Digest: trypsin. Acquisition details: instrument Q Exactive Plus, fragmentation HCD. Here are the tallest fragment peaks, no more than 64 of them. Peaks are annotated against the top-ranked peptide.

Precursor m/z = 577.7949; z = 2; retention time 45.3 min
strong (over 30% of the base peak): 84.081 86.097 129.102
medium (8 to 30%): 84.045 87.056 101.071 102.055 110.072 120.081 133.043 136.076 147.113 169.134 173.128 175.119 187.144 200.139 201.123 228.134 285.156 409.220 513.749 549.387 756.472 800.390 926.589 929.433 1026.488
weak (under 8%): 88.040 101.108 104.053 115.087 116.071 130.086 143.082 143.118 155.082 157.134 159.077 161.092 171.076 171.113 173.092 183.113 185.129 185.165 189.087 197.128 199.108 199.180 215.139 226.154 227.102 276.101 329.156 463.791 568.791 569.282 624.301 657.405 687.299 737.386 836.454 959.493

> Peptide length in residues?
Number of residues: 9.

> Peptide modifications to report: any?
None.

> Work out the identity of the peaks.
mz,ion
175.119,y1 +R
409.220,y3 +FS
687.299,y5 +YD
800.390,y6 +L
929.433,y7 +E
1026.488,y8 +P
513.749,y8++
226.154,b2 +KP
101.108,a1
568.791,p-H2O++
569.282,p-NH3++
84.045,immonium E-H2O
84.081,immonium K-NH3
86.097,immonium L/I
88.040,immonium D
102.055,immonium E
120.081,immonium F
136.076,immonium Y

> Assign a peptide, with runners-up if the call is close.
  KPELYDFSR | high

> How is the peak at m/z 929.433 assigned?
What appears at m/z 929.433 is y7, namely the last 7 residues (ELYDFSR), charge 1+.

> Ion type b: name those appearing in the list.
b2.

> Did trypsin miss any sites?
No site was missed.